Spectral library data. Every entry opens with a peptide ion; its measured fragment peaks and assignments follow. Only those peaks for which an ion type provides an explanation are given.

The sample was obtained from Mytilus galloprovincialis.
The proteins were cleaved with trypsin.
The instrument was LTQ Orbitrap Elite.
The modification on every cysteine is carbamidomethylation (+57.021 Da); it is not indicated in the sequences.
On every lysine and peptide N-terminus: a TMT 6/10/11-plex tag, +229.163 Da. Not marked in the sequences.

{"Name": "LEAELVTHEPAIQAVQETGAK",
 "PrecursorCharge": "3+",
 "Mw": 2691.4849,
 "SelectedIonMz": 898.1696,
 "peaks": [[110.071, 1000, "Imm-H"], [230.170, 845, "intact tag"], [376.275, 284, "y1"], [447.314, 432, "y2"], [504.334, 400, "y3"], [605.385, 387, "y4"], [672.380, 504, "b4"], [734.424, 661, "y5"], [785.461, 890, "b5"], [884.531, 633, "b6"], [967.561, 470, "b7-H2O"], [985.569, 721, "b7"], [1032.576, 499, "y8"]]}
Posterior probability: 99%

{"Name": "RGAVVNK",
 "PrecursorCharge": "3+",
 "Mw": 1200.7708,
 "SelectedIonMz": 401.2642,
 "peaks": [[230.170, 1000, "intact tag"], [376.276, 416, "y1"], [426.266, 242, "b2-NH3"], [472.306, 74, "y2-H2O"], [473.288, 89, "y2-NH3"], [486.331, 69, "a3"], [490.318, 915, "y2"], [497.303, 725, "b3-NH3"], [514.328, 122, "b3"], [585.403, 225, "a4"], [589.388, 360, "y3"], [596.371, 500, "b4-NH3"], [613.398, 191, "b4"], [684.473, 186, "a5"], [688.446, 71, "y4"], [695.432, 76, "b5-NH3"], [712.458, 77, "b5"], [826.500, 109, "b6"]]}
Posterior probability: 98%

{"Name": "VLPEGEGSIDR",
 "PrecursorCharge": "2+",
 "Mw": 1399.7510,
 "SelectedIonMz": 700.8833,
 "peaks": [[158.093, 49, "y1-NH3"], [175.119, 449, "y1"], [227.103, 62, "PE internal"], [230.170, 649, "intact tag"], [273.120, 73, "y2-NH3"], [301.244, 380, "a1"], [329.239, 535, "b1"], [413.167, 107, "PEGE internal"], [414.326, 59, "a2"], [442.323, 407, "b2"], [547.283, 189, "y5"], [668.418, 78, "b4"], [725.441, 57, "b5"], [733.350, 276, "y7"], [854.484, 55, "b6"], [862.390, 75, "y8"], [911.503, 62, "b7"], [942.421, 144, "y9-NH3"], [959.443, 1000, "y9"], [970.545, 69, "a8"], [998.537, 119, "b8"], [1072.525, 567, "y10"]]}
Posterior probability: 99%